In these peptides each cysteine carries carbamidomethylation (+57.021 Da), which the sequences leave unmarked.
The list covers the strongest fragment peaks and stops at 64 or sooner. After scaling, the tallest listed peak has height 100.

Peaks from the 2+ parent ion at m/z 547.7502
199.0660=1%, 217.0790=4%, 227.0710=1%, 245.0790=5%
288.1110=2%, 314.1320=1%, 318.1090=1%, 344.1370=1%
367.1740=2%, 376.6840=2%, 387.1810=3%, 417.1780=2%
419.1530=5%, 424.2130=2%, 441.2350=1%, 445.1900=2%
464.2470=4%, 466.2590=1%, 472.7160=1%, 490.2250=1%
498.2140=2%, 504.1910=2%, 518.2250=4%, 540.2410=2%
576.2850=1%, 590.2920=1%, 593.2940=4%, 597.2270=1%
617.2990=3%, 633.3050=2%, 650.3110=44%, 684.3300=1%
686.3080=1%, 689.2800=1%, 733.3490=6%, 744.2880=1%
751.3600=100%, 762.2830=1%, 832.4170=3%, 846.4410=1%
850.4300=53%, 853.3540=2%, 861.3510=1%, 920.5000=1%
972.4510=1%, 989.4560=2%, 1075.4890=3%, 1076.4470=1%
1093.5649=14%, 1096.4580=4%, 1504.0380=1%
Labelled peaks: 217.0790 a2+, 245.0790 b2+, 318.1090 internal GEM, 344.1370 b3+, 367.1740 y7-H2O++, 417.1780 internal GEMV, 419.1530 internal TGEM, 445.1900 b4+, 464.2470 y4+, 593.2940 y5+, 650.3110 y6+, 733.3490 y7-H2O+, 744.2880 b7-H2O+, 751.3600 y7+, 762.2830 b7+, 832.4170 y8-H2O+, 850.4300 y8+, 861.3510 b8+
Putative IDs:
* DEVTGEMVSK [secure, 99%]
Modified residues: none
Monoisotopic mass: 1093.4961 Da
Intensity explained: 78%
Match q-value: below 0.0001
Observed mass: 1093.486 Da

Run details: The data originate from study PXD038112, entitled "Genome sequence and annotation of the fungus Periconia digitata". Sample source (organism): Periconia digitata. Experimental condition: strain: Y3 (CNCM I-4278); material: mycelium. Peptides were generated by digestion with trypsin. Data acquired on timsTOF Pro.